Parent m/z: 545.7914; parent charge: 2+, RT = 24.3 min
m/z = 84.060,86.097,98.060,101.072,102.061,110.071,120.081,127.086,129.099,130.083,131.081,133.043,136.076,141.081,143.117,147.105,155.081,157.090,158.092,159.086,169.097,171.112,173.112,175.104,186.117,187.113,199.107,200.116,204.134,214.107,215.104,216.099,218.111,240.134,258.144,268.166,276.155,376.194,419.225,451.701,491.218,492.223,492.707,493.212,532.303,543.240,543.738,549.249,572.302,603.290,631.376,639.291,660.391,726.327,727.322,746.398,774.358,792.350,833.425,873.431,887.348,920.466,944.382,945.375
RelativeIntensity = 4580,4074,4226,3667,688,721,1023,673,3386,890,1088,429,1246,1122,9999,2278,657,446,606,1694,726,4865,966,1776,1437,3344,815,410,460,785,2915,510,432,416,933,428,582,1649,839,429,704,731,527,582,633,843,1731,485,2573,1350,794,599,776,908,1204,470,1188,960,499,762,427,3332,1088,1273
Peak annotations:
m/z 419.225: y4+
m/z 532.303: y5+ +L
m/z 631.376: y6+ +V
m/z 746.398: y7+ +D
m/z 833.425: y8+ +S
m/z 920.466: y9+ +S
m/z 171.112: b2+ +AV
m/z 258.144: b3+ +S
m/z 240.134: b3-H2O+
m/z 143.117: a2+
m/z 86.097: Imm-L/I
Ranked matches:
  AVSSDVLSGQK [0.99]
PTMs: none
Molecular formula: C45H79N13O18
Calculated monoisotopic mass: 1089.5666 Da
Matched intensity: 29%
Bond coverage: 6 of 10
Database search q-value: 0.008
Residues the ladder does not order: A1-V2, S8-K11

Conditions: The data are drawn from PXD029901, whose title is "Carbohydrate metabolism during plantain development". This one is from Musa AAB Group. Conditions of this sample: material: fruit pulp; extract: phenol extraction, ammonium acetate precipitation, tryptic digest. Proteins were proteolysed with trypsin. Instrument for these spectra: Q Exactive.